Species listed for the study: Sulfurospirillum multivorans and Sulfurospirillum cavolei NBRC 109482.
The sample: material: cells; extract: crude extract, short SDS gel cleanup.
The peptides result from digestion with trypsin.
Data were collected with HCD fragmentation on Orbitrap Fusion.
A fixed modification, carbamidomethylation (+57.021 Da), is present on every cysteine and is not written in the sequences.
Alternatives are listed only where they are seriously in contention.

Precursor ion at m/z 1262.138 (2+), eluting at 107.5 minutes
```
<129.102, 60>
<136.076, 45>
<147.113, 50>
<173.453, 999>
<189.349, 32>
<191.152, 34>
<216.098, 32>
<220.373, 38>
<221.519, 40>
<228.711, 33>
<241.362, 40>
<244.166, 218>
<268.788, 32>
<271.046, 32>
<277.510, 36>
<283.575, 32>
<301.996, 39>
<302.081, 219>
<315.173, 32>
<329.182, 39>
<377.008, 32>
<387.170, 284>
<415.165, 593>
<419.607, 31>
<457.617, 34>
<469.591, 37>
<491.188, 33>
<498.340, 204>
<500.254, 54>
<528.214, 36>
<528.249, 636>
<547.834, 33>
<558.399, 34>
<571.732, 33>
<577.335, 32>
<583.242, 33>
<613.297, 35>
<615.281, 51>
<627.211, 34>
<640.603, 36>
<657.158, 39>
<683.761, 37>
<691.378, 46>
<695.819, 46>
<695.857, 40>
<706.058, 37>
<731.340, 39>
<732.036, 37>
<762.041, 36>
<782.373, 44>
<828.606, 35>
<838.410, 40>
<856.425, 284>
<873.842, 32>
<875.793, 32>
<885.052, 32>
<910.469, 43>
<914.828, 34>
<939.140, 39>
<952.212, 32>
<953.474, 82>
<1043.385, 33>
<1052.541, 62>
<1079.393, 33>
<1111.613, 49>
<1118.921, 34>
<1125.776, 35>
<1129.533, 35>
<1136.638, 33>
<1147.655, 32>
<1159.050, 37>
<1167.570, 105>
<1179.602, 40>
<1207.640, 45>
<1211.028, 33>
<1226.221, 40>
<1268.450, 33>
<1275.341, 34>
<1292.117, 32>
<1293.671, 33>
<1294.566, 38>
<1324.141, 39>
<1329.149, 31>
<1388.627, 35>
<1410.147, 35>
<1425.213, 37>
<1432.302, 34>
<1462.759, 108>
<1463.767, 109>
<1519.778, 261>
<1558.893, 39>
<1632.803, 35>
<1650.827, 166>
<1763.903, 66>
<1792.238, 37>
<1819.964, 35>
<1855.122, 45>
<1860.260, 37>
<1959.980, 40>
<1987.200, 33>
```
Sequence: M[+15.9949]NGLISQIMGPVVDVDFNGYLPK, probability 0.98
Modifications: oxidation on M1
Source protein: ATP synthase subunit beta (atpD, A0AA86AK08)
Protein positions: 1-23
Explained peaks: 129.10 y_1-H2O, 136.08 imm. Y, 147.11 y_1, 216.10 internal SQ, 244.17 y_2, 302.08 b_3-NH3, 329.18 internal ISQ, 415.17 b_4-NH3, 528.25 b_5-NH3, 577.34 y_5, 615.28 b_6-NH3, 691.38 y_6, 856.43 b_8-NH3, 953.47 y_8, 1052.54 y_9, 1167.57 y_10, 1462.76 y_13, 1463.77 y_13 iso1, 1519.78 y_14, 1632.80 y_15-H2O, 1650.83 y_15, 1763.90 y_16